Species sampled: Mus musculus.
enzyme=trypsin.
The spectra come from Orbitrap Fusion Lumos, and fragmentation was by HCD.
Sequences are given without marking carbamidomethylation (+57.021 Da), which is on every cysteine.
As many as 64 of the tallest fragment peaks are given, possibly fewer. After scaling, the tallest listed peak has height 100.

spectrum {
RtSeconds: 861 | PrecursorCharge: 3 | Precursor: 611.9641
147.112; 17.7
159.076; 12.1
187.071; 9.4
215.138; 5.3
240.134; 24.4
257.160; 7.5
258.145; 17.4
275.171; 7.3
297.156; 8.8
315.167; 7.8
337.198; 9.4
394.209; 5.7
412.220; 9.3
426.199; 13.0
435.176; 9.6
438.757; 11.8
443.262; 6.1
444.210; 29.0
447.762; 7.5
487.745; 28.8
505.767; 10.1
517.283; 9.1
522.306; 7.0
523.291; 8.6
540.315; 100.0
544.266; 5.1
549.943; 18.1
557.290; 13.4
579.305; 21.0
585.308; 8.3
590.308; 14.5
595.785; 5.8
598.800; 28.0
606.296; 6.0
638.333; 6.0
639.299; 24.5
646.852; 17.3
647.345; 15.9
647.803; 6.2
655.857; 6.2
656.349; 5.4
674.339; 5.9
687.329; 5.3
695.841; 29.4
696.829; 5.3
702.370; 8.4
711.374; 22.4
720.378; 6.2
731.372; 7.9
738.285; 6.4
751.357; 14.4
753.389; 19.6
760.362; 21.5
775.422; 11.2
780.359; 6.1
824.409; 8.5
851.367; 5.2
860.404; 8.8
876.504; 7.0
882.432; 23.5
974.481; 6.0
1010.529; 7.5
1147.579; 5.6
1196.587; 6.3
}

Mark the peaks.
147.112 y1+, 275.171 y2+, 443.262 y4+, 540.315 y5+, 974.481 y8+, 487.745 y8++, 595.785 y10++, 639.299 y11++, 695.841 y12++, 760.362 y13++, 824.409 y14++, 549.943 y14+++, 187.071 b2+, 315.167 b3+, 444.210 b4+, 557.290 b5+, 860.404 b8+, 780.359 b14++, 257.160 y2-H2O+, 258.145 y2-NH3+, 523.291 y5-NH3+, 876.504 y8-H3PO4+, 438.757 y8-H3PO4++, 590.308 y11-H3PO4++, 646.852 y12-H3PO4++, 687.329 y12-NH3++, 711.374 y13-H3PO4++, 751.357 y13-H2O++, 775.422 y14-H3PO4++, 297.156 b3-H2O+, 426.199 b4-H2O+, 1196.587 b11-H3PO4+, 598.800 b11-H3PO4++, 731.372 b14-H3PO4++, 159.076 a2+, 579.305 precursor-H3PO4+++, 394.209 internal PPAQ, 435.176 internal PRT(+79.97)

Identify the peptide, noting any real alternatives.
GEKELSSEPRT(+79.97)PPAQK (prob. 99%)